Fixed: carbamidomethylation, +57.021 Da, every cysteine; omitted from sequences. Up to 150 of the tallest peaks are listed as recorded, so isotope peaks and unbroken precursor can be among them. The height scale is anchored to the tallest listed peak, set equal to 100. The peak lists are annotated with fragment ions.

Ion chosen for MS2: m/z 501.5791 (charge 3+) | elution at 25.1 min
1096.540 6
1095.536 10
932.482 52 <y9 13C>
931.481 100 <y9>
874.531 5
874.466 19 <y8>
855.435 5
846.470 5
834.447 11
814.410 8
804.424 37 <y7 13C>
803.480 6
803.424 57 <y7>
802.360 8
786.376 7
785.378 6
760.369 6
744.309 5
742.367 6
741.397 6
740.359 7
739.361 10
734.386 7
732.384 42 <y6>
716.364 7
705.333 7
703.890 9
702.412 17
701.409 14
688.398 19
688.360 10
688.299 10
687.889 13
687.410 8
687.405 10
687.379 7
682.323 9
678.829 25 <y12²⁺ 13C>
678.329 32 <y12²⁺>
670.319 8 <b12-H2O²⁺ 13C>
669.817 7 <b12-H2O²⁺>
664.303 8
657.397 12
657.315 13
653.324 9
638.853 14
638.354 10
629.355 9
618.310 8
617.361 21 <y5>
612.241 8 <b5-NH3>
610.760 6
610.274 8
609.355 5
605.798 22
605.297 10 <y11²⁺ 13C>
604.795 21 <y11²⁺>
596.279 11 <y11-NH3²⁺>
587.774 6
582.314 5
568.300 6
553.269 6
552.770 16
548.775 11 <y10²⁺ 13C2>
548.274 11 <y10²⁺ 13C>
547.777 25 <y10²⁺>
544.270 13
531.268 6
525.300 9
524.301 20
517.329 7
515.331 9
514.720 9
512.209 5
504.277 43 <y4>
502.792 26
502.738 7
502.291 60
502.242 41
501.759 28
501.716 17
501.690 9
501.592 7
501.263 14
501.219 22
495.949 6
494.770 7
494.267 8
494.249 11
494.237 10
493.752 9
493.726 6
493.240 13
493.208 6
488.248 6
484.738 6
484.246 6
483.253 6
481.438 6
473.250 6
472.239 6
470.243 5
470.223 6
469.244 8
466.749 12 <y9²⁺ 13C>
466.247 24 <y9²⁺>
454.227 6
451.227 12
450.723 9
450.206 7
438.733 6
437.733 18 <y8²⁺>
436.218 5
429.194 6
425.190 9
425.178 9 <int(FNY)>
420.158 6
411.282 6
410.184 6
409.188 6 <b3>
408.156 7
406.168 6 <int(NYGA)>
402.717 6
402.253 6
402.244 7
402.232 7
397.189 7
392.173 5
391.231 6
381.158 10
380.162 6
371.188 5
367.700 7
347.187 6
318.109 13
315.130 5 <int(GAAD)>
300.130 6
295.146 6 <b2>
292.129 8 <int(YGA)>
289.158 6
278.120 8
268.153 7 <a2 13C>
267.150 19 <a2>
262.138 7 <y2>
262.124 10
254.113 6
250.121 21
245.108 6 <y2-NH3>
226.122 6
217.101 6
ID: FFNYGAADINKDK, 99%
Mods: none
Calculated monoisotopic mass: 1501.7201 Da
Share of listed intensity explained: 37%
Protein match: Leucine-rich repeat-containing protein (NU08_4541, A0A444VS38)
Order not fixed by the main ion series: N10-K11, D12-K13

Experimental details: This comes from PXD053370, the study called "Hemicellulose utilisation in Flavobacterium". Species of origin: Flavobacterium sp. F52. Recorded for this sample: strain: DSM2064 (UW101); material: whole cells; medium: minimal A medium with glucose. Cleavage enzyme: trypsin. Spectrometer: Orbitrap Fusion.